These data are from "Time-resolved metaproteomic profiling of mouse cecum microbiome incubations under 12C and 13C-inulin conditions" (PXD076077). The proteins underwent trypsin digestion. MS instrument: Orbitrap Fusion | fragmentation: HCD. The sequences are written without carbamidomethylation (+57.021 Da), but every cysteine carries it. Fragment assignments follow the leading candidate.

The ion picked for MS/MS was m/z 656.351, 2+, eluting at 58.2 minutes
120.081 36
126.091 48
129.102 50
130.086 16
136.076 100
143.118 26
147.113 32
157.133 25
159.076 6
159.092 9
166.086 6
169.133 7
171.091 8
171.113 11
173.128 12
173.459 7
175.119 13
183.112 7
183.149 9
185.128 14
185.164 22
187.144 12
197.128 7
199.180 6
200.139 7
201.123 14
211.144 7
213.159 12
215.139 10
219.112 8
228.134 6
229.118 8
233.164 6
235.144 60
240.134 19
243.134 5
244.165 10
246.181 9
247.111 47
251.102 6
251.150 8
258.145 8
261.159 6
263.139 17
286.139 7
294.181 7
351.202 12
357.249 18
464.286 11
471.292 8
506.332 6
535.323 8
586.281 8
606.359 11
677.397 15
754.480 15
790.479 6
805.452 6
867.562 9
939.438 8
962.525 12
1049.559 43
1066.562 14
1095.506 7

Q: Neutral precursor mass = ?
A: 1310.687 Da, from (m/z − 1.00728) × 2.

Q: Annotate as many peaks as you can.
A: y1 (147.113), y2 (294.181), y3 (351.202), y4 (464.286), y5 (535.323), y6 (606.359), y7 (677.397), y8 (790.479), y10 (962.525), y11 (1049.559), b2 (263.139), y1-H2O (129.102), y1-NH3 (130.086), a2 (235.144), int GDI (286.139), imm. F (120.081), imm. Y (136.076)

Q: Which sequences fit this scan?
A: VYSGDIAAAIGFK [99%]

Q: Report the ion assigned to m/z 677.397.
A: The peak at m/z 677.397 is y7: the last 7 residues (AAAIGFK), charge 1+.